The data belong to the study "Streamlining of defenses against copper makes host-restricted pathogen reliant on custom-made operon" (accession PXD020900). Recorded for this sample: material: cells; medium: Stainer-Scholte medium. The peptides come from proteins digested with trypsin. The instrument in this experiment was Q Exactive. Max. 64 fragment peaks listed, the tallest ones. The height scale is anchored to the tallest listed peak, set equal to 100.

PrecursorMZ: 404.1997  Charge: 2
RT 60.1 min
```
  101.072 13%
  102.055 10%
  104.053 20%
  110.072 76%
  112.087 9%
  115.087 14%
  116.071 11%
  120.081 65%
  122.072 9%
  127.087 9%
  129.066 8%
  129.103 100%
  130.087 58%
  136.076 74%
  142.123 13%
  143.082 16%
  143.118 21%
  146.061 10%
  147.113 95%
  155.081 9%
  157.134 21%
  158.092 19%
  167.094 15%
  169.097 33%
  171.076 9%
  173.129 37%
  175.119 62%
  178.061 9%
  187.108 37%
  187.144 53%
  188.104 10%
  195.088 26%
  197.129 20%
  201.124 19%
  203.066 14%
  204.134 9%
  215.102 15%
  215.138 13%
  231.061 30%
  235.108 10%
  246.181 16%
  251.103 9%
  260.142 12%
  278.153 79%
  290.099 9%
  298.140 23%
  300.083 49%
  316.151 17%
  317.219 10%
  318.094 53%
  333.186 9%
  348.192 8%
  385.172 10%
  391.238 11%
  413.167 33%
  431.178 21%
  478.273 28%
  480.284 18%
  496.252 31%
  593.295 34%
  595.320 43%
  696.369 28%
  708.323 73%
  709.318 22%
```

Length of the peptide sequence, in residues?
Its length is 7 residues.

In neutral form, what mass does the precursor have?
Take the m/z, subtract 1.00728, multiply what remains by 2, and you get 806.385 Da.

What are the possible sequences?
VDDSLMK, probability 0.99

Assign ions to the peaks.
129.103 -> y1-H2O, 147.113 -> y1, 278.153 -> y2, 708.323 -> y6, 130.087 -> y1-NH3, 318.094 -> internal DDS, 300.083 -> internal DDS-H2O, 187.108 -> a2, 593.295 -> y5, 478.273 -> y4, 298.140 -> internal DSL-H2O, 431.178 -> internal DDSL, 104.053 -> Imm-M, 316.151 -> internal DSL, 215.102 -> b2, 260.142 -> y2-H2O, 391.238 -> y3

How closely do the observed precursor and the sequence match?
The calculated value is m/z 404.1995, and the resulting error is +0.5 ppm.

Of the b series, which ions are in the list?
b2.

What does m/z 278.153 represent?
The peak at m/z 278.153 comes from y2, that is, the last 2 residues (MK), charge 1+.